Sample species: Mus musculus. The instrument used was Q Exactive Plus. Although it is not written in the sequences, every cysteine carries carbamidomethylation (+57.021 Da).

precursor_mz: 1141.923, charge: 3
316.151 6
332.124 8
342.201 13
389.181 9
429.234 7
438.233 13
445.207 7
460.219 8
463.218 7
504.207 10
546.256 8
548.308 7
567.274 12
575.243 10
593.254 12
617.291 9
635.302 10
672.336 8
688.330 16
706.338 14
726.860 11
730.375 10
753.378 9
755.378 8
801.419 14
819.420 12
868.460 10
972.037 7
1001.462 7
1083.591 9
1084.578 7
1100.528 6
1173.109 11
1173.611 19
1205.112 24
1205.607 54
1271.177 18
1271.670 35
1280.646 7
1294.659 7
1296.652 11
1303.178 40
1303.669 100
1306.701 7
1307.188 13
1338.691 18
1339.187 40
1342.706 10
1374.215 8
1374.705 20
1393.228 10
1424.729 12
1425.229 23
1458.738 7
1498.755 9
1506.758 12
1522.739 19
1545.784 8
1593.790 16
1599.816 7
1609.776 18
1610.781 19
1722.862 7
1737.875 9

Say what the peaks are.
438.23 -> y3; 567.27 -> y4; 753.38 -> y6; 1001.46 -> y8; 1100.53 -> y9; 1296.65 -> y11; 1522.74 -> y13; 1609.78 -> y14; 1737.88 -> y15; 1205.11 -> y22^2; 1303.18 -> y24^2; 1338.69 -> y25^2; 1374.22 -> y26^2; 1424.73 -> y27^2; 342.20 -> b3; 429.23 -> b4; 819.42 -> b8; 1458.74 -> y13-CH4SO; 1545.78 -> y14-CH4SO; 1173.11 -> y22-CH4SO^2; 1271.18 -> y24-CH4SO^2; 1294.66 -> y24-NH3^2; 1306.70 -> y25-CH4SO^2; 730.38 -> b7-H2O; 801.42 -> b8-H2O; 316.15 -> internal LDS; 463.22 -> internal LDSF; 1173.61 -> y22-CH4SO^2 M+1; 1205.61 -> y22^2 M+1; 1271.67 -> y24-CH4SO^2 M+1; 1303.67 -> y24^2 M+1; 1307.19 -> y25-CH4SO^2 M+1; 1339.19 -> y25^2 M+1; 1374.71 -> y26^2 M+1; 1425.23 -> y27^2 M+1; 1610.78 -> y14 M+1

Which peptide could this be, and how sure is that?
ILDSFTAAPVPMSTAALKSPEPVVTM(ox)SVEYQK (99%)

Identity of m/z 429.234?
The signal at m/z 429.234 corresponds to b4, namely the first 4 residues (ILDS), charge 1+.

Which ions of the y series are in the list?
y3, y4, y6, y8, y9, y11, y13, y14, y15, y22, y24, y25, y26 and y27.

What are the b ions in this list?
b3, b4 and b8.

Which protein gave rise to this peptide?
Protein SON (Son, Q9QX47), residues 238 to 269.